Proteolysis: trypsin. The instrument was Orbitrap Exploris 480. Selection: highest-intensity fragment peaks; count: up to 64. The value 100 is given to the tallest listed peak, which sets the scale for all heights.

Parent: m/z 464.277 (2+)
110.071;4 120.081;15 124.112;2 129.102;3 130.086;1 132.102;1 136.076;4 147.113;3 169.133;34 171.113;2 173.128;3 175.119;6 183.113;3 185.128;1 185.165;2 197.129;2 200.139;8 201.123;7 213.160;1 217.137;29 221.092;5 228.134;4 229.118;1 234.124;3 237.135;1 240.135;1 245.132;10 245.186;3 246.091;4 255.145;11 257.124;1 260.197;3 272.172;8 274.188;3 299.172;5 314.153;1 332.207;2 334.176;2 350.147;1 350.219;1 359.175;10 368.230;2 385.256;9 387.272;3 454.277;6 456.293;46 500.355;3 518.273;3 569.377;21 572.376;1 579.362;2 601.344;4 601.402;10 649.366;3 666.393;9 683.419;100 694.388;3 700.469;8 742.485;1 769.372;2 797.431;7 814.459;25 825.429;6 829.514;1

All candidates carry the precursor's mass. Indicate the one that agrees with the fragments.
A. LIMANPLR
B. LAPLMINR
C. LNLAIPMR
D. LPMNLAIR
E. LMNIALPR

Option E, LMNIALPR.

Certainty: 0.99
Peak annotations: y1 (175.119); y2 (272.172); y3 (385.256); y4 (456.293); y5 (569.377); y6 (683.419); y7 (814.459); b2 (245.132); b3 (359.175); y2-NH3 (255.145); y3-NH3 (368.230); y6-NH3 (666.393); y7-NH3 (797.431); a2 (217.137); int(IA) (185.128); int(NI-CO) (200.139); int(NI) (228.134); int(MN) (246.091); int(NIA) (299.172)